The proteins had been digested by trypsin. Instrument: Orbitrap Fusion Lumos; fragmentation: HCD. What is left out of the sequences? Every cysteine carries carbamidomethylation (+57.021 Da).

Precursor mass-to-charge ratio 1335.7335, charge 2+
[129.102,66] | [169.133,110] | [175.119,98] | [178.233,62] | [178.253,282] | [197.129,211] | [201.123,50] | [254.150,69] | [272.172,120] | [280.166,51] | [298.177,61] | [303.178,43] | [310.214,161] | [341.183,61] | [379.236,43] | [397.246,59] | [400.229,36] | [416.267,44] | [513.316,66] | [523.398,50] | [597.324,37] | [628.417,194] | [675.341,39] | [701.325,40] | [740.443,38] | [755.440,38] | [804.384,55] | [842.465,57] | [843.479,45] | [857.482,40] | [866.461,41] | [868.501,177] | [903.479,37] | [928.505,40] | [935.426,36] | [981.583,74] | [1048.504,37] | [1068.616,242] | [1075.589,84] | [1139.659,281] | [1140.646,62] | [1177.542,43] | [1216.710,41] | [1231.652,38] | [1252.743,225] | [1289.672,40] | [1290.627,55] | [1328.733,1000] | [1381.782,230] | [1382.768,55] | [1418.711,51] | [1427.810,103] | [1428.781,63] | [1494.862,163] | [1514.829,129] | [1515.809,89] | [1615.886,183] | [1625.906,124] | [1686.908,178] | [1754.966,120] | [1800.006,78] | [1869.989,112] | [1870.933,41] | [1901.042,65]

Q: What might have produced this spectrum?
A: KLPVISYDEMLELASLGAQVLQPR, firm, 99%

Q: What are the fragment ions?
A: 175.119: y1, 272.172: y2, 400.229: y3, 513.316: y4, 740.443: y6, 868.501: y8, 981.583: y9, 1068.616: y10, 1139.659: y11, 1252.743: y12, 1381.782: y13, 1494.862: y14, 1625.906: y15, 1754.966: y16, 1869.989: y17, 1289.672: b11, 1418.711: b12, 310.214: internal-LPV, 397.246: internal-PVIS

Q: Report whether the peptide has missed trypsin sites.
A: It contains 1, located after K1.